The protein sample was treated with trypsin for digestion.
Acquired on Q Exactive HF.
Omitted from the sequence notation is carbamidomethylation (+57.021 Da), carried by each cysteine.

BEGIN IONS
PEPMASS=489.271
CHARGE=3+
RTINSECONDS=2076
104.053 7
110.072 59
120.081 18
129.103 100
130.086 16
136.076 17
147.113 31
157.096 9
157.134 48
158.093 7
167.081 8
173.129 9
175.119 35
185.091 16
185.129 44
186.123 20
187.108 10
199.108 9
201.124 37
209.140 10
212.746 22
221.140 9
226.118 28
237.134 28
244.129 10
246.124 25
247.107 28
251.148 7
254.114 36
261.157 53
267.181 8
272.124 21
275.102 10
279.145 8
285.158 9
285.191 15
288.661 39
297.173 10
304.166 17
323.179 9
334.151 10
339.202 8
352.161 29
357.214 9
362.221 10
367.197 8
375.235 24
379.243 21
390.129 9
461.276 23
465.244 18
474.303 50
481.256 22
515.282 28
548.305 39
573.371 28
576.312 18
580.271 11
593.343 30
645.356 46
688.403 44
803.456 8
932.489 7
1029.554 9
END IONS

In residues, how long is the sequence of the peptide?
The peptide is 13 residues long.

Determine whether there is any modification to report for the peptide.
No modifications to list.

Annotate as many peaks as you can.
147.113,y1
261.157,y2
461.276,y4
548.305,y5
645.356,y6
323.179,y6++
379.243,b3
593.343,b5
297.173,b5++
129.103,y1-H2O
130.086,y1-NH3
244.129,y2-NH3
357.214,y3-NH3
362.221,b3-NH3
576.312,b5-NH3
288.661,b5-NH3++
688.403,b6-H2O
803.456,b7-H2O
254.114,PSS-H2O internal
272.124,PSS internal
352.161,HVD internal
465.244,IHVD internal
110.072,immonium H

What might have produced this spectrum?
KIHVDIDPSSINK (99%)

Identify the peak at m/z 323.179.
It is y6++ at m/z 323.179: the last 6 residues (PSSINK), charge 2+.

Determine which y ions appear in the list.
y1, y2, y4, y5 and y6.

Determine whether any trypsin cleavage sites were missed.
1, C-terminal to K1.

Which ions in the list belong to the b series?
b3 and b5.